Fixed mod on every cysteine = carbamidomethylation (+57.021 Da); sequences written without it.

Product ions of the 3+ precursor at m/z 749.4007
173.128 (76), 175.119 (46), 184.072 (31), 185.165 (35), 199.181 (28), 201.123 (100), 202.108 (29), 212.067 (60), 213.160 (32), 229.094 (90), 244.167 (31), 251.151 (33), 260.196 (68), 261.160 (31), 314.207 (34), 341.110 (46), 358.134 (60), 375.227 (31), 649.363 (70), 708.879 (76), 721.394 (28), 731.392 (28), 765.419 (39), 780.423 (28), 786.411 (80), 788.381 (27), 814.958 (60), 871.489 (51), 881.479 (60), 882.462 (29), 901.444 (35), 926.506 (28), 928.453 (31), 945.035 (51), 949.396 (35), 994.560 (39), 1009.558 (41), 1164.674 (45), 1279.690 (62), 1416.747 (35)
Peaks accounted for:
260.20	y2 +LK
375.23	y3 +D
780.42	y6 +NYK
881.48	y7 +T
994.56	y8 +I
1164.67	y10 +GI
1279.69	y11 +N(deam)
1416.75	y12 +H
708.88	y12²⁺
765.42	y13²⁺ +I
814.96	y14²⁺ +V
871.49	y15²⁺ +I
945.04	y16²⁺ +F
1009.56	y17²⁺ +E
229.09	b2 +NN
358.13	b3 +E
649.36	y5-NH3
212.07	b2-NH3
341.11	b3-NH3
185.17	int IV-CO
213.16	int IV
251.15	int IH
261.16	int FI
Ranking:
1. NNEFIVIHN(deam)GIITNYKDLK - very high, 99%
PTMs: deamidation on N9; Molecular formula: C102H160N26O31; Mass error: +2.7 ppm; Cleavages seen: 13 of 18; Species: Mus musculus; Measured neutral mass: 2245.180 Da; Order taken from the database: G10-I11, N14-K16, L18-K19

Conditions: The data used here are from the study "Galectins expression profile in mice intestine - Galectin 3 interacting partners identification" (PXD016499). The sample under study is from Mus musculus. Conditions of this sample: strain: C57BL/6; material: jejunum enterocytes. The sample was digested using trypsin. Fragmentation type: HCD.